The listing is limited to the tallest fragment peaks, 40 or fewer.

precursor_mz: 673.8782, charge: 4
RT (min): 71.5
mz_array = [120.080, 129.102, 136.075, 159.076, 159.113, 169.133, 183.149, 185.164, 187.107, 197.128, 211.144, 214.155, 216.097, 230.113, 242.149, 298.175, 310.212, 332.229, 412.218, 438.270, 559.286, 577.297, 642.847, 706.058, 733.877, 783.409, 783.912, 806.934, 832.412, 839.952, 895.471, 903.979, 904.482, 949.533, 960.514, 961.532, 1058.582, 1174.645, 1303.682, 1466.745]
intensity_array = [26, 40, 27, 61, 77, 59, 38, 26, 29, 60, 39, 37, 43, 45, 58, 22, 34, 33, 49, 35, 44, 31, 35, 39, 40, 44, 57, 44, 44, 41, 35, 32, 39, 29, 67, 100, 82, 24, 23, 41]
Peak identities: [(642.847, "y11++"), (806.934, "y14++"), (961.532, "y17++"), (187.107, "b2+"), (129.102, "y1-H2O+"), (230.113, "y4-H2O++"), (904.482, "y16-NH3++"), (159.113, "a2+"), (310.212, "int. PLV")]
Peptide matches:
  SVEQTLLPLVSQITTLINHKDNTK: 0.60
  another sequence or form: 0.40
Precursor neutral mass: 2691.484 Da
Likely interfering peptide: TGAFSIPVIQIVYETLKDQQEGKK (4+), giving b2+ 159.076, y3+ 332.229, b6+ 577.297, y7+ 832.412, y8+ 960.514, y10+ 1174.645, y11+ 1303.682, y12+ 1466.745

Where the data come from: Sample species: Homo sapiens. Sample details: clinical group: histologically normal; time: fetal; material: testis; extract: basic reversed-phase peptide fractionation; method: basic reversed-phase fractionation, LTQ Orbitrap Elite; fraction: 03. For digestion, trypsin was used. The peptide ions were fragmented by HCD.